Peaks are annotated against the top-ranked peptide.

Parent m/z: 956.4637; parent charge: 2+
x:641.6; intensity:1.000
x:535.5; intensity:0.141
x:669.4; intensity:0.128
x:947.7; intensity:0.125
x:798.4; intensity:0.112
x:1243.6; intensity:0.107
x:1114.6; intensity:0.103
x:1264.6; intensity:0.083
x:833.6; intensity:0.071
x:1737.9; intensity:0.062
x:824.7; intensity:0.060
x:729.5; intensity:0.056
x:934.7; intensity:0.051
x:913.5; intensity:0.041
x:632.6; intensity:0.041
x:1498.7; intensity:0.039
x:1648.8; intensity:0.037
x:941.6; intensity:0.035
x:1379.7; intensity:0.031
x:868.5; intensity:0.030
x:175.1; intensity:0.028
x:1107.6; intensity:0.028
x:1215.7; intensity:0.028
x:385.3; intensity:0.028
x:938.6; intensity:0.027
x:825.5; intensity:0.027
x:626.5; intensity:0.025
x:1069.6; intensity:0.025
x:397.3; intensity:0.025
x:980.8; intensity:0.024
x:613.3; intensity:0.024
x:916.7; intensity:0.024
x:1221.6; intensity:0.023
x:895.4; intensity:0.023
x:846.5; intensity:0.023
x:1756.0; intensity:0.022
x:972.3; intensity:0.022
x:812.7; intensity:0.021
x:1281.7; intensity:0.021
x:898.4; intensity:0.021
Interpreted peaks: [(175.1, "y1"), (397.3, "y4-17"), (535.5, "y10^2+"), (613.3, "b6-18"), (641.6, "y12^2+"), (669.4, "y7"), (798.4, "y8"), (833.6, "y16^2+"), (895.4, "y9-18"), (913.5, "y9"), (947.7, "parent-18^2+"), (1069.6, "y10"), (1114.6, "b10"), (1215.7, "a11"), (1243.6, "b11"), (1264.6, "y12-17"), (1281.7, "y12"), (1379.7, "y13-17"), (1498.7, "b14"), (1737.9, "b17")]
Plausible peptides:
  VFPTADPDRDEPASPAAR (90%)
Monoisotopic mass: 1910.9123 Da
Share of listed intensity explained: 78%
Backbone bonds with an ion: 8 of 17
Observed mass: 1910.913 Da

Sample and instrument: Conditions of this sample: run type: fraction series; organism: Candidatus Nanohaloarchaeum antarcticus with Halorubrum lacusprofundi (enrichment co-culture); material: cells (whole cell protein extract); extract: SDS-PAGE gel slice, in-gel trypsin digest; fraction: gel slice below 52 kDa. Cleavage enzyme: trypsin. Spectra were acquired on Orbitrap Fusion Lumos. Fragment m/z values are accurate only to about 0.5.